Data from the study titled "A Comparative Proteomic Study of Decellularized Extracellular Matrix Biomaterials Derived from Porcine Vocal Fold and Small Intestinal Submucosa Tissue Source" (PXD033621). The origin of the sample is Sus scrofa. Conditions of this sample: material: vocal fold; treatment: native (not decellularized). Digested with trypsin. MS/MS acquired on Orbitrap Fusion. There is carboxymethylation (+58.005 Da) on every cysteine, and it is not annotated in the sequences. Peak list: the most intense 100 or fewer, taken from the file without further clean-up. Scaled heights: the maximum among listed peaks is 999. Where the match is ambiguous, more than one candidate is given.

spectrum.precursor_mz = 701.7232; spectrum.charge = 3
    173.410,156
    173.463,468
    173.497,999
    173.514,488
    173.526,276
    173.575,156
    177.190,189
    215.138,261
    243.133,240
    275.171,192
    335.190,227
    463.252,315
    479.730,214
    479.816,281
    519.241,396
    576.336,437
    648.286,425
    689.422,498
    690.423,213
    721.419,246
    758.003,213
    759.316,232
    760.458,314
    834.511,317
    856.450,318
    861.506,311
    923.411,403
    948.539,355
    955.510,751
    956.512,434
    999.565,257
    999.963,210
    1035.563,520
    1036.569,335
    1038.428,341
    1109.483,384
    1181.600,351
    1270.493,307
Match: IEELNKEVISSTALIQTSK 0.99
Molecular formula: C91H159N23O33
Intensity explained: 42%
Bonds covered: 11 of 18
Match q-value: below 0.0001
Residues whose order the peaks leave open: I1-E2, E3-E7, T17-K19
Assignments:
m/z 335.190: y3
m/z 463.252: y4
m/z 576.336: y5
m/z 689.422: y6
m/z 760.458: y7
m/z 861.506: y8
m/z 948.539: y9
m/z 1035.563: y10
m/z 243.133: b2
m/z 856.450: b7
m/z 955.510: b8
m/z 215.138: a2
m/z 690.423: y6 13C
m/z 956.512: b8 13C
m/z 1036.569: y10 13C
Probable second peptide in the scan: LKPDPVALCADFQEDEQK [z=3] - y2 275.171, y4 519.241, y5 648.286, b8 834.511, y7 923.411, y9 1109.483, y10 1270.493